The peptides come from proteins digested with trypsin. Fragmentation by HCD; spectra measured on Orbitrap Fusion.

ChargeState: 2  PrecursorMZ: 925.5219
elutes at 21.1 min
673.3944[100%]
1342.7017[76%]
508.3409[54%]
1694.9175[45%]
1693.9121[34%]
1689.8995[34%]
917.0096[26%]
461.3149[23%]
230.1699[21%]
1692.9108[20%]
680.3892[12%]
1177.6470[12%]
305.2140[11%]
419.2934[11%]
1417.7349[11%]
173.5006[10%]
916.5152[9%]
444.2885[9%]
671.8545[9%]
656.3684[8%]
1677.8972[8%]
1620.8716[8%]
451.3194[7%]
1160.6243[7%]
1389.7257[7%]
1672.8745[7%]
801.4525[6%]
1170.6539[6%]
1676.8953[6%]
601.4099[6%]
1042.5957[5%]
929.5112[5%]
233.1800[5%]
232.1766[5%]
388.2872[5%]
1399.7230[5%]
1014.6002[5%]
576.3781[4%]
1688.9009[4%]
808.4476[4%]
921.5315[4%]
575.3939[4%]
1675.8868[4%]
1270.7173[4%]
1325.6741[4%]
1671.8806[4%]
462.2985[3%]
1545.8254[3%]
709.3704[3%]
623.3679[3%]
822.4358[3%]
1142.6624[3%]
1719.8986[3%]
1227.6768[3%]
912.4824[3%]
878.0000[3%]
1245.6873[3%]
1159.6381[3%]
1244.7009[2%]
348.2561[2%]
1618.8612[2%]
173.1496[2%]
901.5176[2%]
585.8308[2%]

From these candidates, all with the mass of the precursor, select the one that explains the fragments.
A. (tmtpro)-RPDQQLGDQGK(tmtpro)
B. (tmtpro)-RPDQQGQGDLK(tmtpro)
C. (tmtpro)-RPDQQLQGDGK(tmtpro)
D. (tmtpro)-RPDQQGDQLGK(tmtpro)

(C)

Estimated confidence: 99%
Peak labels: 305.2140: cleaved tag; 451.3194: y1; 461.3149: b1; 508.3409: y2; 585.8308: b7++; 623.3679: y3; 656.3684: b3-NH3; 671.8545: b9++; 673.3944: b3; 680.3892: y4; 801.4525: b4; 808.4476: y5; 901.5176: a5; 912.4824: b5-NH3; 916.5152: prec-H2O++; 917.0096: prec-NH3++; 921.5315: y6; 929.5112: b5; 1014.6002: a6; 1042.5957: b6; 1142.6624: a7; 1159.6381: y8-H2O; 1160.6243: y8-NH3; 1170.6539: b7; 1177.6470: y8; 1227.6768: b8; 1325.6741: b9-NH3; 1342.7017: b9; 1389.7257: y10; 1399.7230: b10